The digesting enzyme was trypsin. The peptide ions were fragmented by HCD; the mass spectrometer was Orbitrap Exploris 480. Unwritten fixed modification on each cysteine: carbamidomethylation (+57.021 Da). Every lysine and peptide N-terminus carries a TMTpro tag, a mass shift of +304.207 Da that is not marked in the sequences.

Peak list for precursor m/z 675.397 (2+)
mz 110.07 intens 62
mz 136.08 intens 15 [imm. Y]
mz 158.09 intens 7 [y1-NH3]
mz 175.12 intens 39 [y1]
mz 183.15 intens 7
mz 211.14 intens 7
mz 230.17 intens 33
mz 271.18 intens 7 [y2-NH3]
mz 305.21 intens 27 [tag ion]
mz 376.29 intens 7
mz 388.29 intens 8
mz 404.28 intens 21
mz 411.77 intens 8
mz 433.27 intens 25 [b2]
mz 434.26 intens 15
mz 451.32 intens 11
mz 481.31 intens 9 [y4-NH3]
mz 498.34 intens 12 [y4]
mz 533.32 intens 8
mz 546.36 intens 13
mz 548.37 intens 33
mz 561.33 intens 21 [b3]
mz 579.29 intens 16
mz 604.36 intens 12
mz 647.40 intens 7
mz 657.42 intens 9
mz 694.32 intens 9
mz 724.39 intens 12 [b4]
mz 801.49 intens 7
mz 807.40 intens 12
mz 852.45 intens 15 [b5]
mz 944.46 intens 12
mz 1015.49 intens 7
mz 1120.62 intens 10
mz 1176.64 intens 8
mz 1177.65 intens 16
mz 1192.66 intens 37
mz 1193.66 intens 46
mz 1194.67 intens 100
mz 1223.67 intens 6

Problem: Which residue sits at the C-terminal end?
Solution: Arginine (R)

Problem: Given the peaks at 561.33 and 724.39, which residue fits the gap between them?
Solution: Delta = 163.06; match: tyrosine (Y) (residue mass 163.06).

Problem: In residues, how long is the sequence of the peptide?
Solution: It has 9 residues.

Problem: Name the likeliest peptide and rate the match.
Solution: GAQYQPILR (0.99)

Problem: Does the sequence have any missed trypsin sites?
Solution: Zero missed sites.